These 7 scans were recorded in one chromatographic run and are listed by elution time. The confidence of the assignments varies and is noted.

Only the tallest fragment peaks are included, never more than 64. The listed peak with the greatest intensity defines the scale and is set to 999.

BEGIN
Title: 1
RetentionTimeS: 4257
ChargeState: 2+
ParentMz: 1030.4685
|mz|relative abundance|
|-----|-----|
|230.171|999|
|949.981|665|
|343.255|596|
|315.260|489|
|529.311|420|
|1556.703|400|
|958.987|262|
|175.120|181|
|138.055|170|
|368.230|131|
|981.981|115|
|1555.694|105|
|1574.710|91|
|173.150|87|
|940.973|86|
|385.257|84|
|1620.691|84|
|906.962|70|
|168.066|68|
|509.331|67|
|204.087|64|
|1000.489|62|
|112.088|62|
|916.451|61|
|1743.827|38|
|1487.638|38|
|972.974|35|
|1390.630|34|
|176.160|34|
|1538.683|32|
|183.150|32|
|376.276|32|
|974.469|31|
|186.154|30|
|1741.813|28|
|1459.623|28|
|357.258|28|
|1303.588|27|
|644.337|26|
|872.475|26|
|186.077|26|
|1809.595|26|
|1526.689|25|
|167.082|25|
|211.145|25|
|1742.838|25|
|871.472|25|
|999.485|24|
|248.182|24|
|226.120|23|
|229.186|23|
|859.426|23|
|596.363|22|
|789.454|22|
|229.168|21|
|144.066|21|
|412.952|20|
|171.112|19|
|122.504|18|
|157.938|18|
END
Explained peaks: {"112.088": "immonium R-NH3", "175.120": "y1", "230.171": "whole tag", "315.260": "a1", "343.255": "b1", "368.230": "y3-NH3", "385.257": "y3", "509.331": "b3-H3PO4", "529.311": "y5", "596.363": "b4-H3PO4", "644.337": "y6", "859.426": "y8", "916.451": "y9", "999.485": "y10-CH4SO"}
Call: (+229.16)-LPS(+79.97)SSSEM(+15.99)GSQDGSPLR
Match confidence: 0.55
Alternative assignments: (+229.16)-LPSS(+79.97)SSEM(+15.99)GSQDGSPLR (prob. 0.20); (+229.16)-LPSSS(+79.97)SEM(+15.99)GSQDGSPLR (prob. 0.15); (+229.16)-LPSSSS(+79.97)EM(+15.99)GSQDGSPLR (prob. 0.10)
Localization is not certain.

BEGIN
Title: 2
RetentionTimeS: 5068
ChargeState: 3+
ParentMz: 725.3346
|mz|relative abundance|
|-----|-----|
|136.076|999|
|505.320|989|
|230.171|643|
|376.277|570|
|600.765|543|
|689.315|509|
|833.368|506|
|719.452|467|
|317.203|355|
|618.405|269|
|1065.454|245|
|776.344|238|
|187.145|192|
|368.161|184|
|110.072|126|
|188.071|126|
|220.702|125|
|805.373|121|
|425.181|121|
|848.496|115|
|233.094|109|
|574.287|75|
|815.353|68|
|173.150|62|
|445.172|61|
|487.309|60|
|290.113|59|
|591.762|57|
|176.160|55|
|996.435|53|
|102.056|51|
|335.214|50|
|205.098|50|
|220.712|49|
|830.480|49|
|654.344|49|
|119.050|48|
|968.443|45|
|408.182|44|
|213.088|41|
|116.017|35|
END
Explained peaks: {"102.056": "immonium E", "136.076": "immonium Y", "230.171": "whole tag", "317.203": "b1", "376.277": "y1", "487.309": "y2-H2O", "505.320": "y2", "574.287": "b3", "618.405": "y3", "689.315": "b4", "719.452": "y4", "776.344": "b5", "805.373": "a6", "815.353": "b6-H2O", "830.480": "y5-H2O", "833.368": "b6", "848.496": "y5", "968.443": "a7", "996.435": "b7", "1065.454": "b8-H3PO4"}
Call: (+229.16)-SPC(+57.02)DSGYS(+79.97)YETIEK(+229.16)
Match confidence: 0.85
Alternative assignments: (+229.16)-SPC(+57.02)DSGYSY(+79.97)ETIEK(+229.16) (prob. 0.15)
Localization is not certain.
PTMs: a TMT 6/10/11-plex tag on the N-terminus, carbamidomethylation on C3, phosphorylation on S8 and a TMT 6/10/11-plex tag on K14
Elemental formula: C85[13C]8H143N18[15N]2O35PS
Explained intensity: 75%
Order not fixed by the main ion series: P2-C3, S8-Y9

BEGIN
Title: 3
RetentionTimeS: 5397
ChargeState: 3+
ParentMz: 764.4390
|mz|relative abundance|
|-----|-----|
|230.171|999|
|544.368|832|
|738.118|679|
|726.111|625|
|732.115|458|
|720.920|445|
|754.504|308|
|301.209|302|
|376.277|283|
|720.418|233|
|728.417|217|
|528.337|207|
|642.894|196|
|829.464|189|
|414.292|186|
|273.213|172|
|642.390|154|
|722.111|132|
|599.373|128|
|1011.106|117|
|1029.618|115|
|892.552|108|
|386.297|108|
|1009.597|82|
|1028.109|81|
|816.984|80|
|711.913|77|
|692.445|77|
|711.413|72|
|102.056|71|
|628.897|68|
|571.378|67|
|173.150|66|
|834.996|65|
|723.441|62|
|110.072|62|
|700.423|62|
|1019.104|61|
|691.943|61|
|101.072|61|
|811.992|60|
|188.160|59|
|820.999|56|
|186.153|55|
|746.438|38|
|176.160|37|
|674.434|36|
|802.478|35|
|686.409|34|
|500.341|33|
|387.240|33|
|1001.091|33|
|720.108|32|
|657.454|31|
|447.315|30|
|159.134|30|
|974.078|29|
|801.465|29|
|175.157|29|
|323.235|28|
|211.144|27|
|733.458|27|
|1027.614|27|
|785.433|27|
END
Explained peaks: {"102.056": "immonium E", "230.171": "whole tag", "273.213": "a1", "301.209": "b1", "376.277": "y1", "386.297": "a2", "414.292": "b2", "447.315": "y2", "500.341": "a3", "528.337": "b3", "544.368": "y3", "571.378": "a4", "599.373": "b4", "642.390": "b8²⁺", "642.894": "b8²⁺ isotope", "657.454": "y4", "700.423": "a5", "720.418": "b10-H3PO4²⁺", "728.417": "b5", "733.458": "y10-H3PO4²⁺", "754.504": "y5", "801.465": "a6", "829.464": "b6"}
Call: (+229.16)-ALNAETPK(+229.16)SS(+79.97)PLPAK(+229.16)
Match confidence: 0.90
Alternative assignments: (+229.16)-ALNAETPK(+229.16)S(+79.97)SPLPAK(+229.16) (prob. 0.10)
Localization is not certain.
PTMs: a TMT 6/10/11-plex tag on the N-terminus, a TMT 6/10/11-plex tag on K8, phosphorylation on S10 and a TMT 6/10/11-plex tag on K15
Elemental formula: C91[13C]12H175N21[15N]3O31P
Explained intensity: 53%
Order not fixed by the main ion series: P7-K8, S9-S10

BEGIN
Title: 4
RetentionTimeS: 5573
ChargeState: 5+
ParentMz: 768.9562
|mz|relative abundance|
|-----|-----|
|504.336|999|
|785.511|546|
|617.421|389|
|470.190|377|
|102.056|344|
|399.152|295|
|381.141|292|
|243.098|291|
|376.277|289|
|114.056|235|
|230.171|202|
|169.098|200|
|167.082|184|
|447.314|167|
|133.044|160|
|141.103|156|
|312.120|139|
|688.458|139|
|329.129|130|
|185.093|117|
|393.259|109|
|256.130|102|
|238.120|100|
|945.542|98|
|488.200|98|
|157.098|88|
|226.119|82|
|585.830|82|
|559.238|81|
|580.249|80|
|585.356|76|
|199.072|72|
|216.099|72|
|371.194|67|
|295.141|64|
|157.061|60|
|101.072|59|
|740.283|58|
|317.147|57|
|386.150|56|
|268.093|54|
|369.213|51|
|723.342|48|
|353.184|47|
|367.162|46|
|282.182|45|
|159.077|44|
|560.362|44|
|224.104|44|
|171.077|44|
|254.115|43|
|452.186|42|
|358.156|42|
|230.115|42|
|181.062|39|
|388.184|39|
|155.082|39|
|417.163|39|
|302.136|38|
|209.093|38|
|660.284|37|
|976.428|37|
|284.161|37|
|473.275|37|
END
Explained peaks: {"101.072": "immonium Q", "102.056": "immonium E", "114.056": "b1", "133.044": "immonium C(cam)", "141.103": "int(PA-CO)", "155.082": "int(PG)", "157.098": "int(PS-CO)", "159.077": "int(SA)", "167.082": "int(PS-H2O)", "169.098": "int(PA)", "185.093": "int(PS)", "216.099": "int(SGA)", "226.119": "int(PGA)", "230.115": "int(TQ)", "230.171": "whole tag", "238.120": "int(PSA-H2O)", "243.098": "b2", "256.130": "int(PSA)", "282.182": "int(PAL)", "284.161": "int(PSV)", "302.136": "a3", "312.120": "b3-H2O", "317.147": "int(SSAA)", "329.129": "int(AC(+57.02)P)", "369.213": "int(PSAL)", "371.194": "int(PSVS)", "376.277": "y1", "386.150": "int(PGAC(+57.02))", "393.259": "y6²⁺", "399.152": "b4-H2O", "417.163": "b4", "447.314": "y2", "470.190": "b5-H2O", "473.275": "y7²⁺", "488.200": "b5", "504.336": "y3", "559.238": "b6", "585.830": "y10²⁺", "617.421": "y4", "660.284": "b7", "688.458": "y5", "785.511": "y6", "945.542": "y7"}
Call: (+42.01)-AESSAATQS(+79.97)PSVSSSSSGAEPSALGGGGGSPGAC(+57.02)PALGAK(+229.16)
Match confidence: 0.70
Alternative assignments: (+42.01)-AESSAATQSPSVSSSSSGAEPSALGGGGGS(+79.97)PGAC(+57.02)PALGAK(+229.16) (prob. 0.05)
Localization is not certain.

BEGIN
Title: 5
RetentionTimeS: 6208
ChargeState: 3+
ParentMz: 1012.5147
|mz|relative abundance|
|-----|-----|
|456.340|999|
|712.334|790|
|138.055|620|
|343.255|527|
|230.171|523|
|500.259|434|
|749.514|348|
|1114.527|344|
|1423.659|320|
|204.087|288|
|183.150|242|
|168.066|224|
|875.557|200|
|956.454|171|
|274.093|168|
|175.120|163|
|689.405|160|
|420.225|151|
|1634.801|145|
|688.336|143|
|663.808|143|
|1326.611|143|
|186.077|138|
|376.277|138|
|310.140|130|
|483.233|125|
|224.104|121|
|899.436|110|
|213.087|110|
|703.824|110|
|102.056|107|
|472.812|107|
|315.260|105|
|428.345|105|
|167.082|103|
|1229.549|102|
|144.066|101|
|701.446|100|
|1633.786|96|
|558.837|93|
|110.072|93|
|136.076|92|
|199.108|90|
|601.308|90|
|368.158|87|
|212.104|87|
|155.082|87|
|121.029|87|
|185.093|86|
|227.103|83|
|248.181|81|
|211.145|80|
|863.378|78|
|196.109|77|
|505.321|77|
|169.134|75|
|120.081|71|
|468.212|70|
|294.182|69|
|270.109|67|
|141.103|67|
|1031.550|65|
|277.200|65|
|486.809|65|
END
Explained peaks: {"155.082": "int(PG)", "175.120": "y1", "183.150": "int(IP-CO)", "185.093": "int(PD-CO)", "199.108": "int(TP)", "211.145": "int(IP)", "212.104": "int(PN)", "213.087": "int(PD)", "230.171": "whole tag", "270.109": "int(PDG)", "294.182": "int(PPV)", "310.140": "int(PPD)", "315.260": "a1", "343.255": "b1", "428.345": "a2", "456.340": "b2", "468.212": "int(PPDGT)", "483.233": "y4-NH3", "500.259": "y4", "601.308": "y5", "663.808": "y13²⁺", "688.336": "y6", "703.824": "y14-NH3²⁺", "712.334": "y14²⁺", "749.514": "b5", "875.557": "b7-H3PO4", "899.436": "y8", "956.454": "y9", "1114.527": "y11", "1229.549": "y12", "1326.611": "y13", "1423.659": "y14", "1633.786": "y16", "1634.801": "y16 isotope"}
Call: (+229.16)-LIPPVGS(+79.97)PGSSTPLPPDGTGPNSTPNNR
Match confidence: 0.98
PTMs: a TMT 6/10/11-plex tag on the N-terminus and phosphorylation on S7
Elemental formula: C125[13C]4H209N35[15N]O46P
Explained intensity: 66%
Order not fixed by the main ion series: P3-V5, G6-T12, P13-L14, G18-T19, P21-N22, P25-N27

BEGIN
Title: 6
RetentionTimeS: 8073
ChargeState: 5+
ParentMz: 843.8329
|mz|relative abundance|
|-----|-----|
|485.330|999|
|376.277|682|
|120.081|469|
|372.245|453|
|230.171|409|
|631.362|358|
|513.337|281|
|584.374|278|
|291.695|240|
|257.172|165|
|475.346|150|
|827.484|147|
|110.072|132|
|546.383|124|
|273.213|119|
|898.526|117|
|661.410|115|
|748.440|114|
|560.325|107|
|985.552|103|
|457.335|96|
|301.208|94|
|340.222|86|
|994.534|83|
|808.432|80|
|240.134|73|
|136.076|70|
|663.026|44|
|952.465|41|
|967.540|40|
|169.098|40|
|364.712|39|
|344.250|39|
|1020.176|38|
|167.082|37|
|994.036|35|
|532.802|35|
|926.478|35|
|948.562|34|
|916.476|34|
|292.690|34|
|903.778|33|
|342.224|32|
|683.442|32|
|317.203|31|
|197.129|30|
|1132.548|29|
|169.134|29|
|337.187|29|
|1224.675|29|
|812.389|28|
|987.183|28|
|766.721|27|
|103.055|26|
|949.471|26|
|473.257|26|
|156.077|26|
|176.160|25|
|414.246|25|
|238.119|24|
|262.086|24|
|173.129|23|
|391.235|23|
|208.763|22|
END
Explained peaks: {"110.072": "immonium H", "120.081": "immonium F", "136.076": "immonium Y", "169.134": "int(PV-CO)", "197.129": "int(PV)", "230.171": "whole tag", "257.172": "y2²⁺", "262.086": "int(NM(+15.99))", "273.213": "a1", "292.690": "y3²⁺", "301.208": "b1", "342.224": "y4²⁺", "344.250": "a2", "372.245": "b2", "376.277": "y1", "391.235": "int(PPPV)", "457.335": "a3", "485.330": "b3", "513.337": "y2", "584.374": "y3", "683.442": "y4", "898.526": "y7", "994.036": "b16-H3PO4²⁺"}
Call: (+229.16)-AAIPPPVYEEPDRPRS(+79.97)PTGPSNSFLANM(+15.99)GGTVAHK(+229.16)
Match confidence: 0.70
Alternative assignments: (+229.16)-AAIPPPVY(+79.97)EEPDRPRSPTGPSNSFLANM(+15.99)GGTVAHK(+229.16) (prob. 0.05)
Localization is not certain.

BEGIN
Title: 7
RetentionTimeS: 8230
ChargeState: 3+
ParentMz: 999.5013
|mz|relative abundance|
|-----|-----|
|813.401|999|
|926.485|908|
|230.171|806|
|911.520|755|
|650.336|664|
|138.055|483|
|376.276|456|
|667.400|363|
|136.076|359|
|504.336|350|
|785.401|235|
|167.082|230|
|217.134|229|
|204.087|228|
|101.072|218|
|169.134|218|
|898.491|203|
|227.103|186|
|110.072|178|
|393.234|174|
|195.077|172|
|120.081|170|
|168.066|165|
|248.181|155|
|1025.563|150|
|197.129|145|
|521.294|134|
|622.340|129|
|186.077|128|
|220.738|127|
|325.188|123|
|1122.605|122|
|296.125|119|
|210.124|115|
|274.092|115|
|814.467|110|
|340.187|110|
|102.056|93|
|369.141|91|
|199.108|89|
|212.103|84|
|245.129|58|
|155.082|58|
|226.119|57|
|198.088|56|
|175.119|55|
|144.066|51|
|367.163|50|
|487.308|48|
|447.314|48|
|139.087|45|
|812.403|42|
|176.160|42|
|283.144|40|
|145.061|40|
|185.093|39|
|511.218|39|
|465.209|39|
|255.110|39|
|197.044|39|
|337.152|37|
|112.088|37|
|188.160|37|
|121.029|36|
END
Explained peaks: {"101.072": "immonium Q", "102.056": "immonium E", "120.081": "immonium F", "136.076": "immonium Y", "145.061": "int(SG)", "169.134": "int(PV-CO)", "197.129": "int(PV)", "199.108": "int(PE-CO)", "212.103": "int(NP)", "217.134": "int(PF-CO)", "227.103": "int(PE)", "230.171": "whole tag", "245.129": "int(PF)", "325.188": "int(PVQ)", "340.187": "int(PEL)", "376.276": "y1", "393.234": "b1", "487.308": "y2-NH3", "504.336": "y2", "521.294": "b2", "622.340": "a3", "650.336": "b3", "667.400": "y3", "785.401": "a4", "813.401": "b4", "814.467": "y4", "898.491": "a5", "911.520": "y5", "926.485": "b5", "1025.563": "y6", "1122.605": "b7"}
Call: (+229.16)-YQEYIPVQSGAS(+79.97)PELNPFYQK(+229.16)
Match confidence: 0.80
Alternative assignments: (+229.16)-YQEYIPVQS(+79.97)GASPELNPFYQK(+229.16) (prob. 0.20)
Localization is not certain.

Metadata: Source organism: Mus musculus. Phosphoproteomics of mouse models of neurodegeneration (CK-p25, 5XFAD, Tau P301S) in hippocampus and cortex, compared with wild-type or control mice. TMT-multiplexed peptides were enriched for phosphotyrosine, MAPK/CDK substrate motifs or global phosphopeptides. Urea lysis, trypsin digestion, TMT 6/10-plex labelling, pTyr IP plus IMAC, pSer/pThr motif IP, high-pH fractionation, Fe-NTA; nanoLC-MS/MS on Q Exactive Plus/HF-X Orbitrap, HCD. The sample: method: TMT labelled, phosphopeptide enrichment, LC-MS/MS. Proteins were proteolysed with trypsin. Fragmentation type: HCD.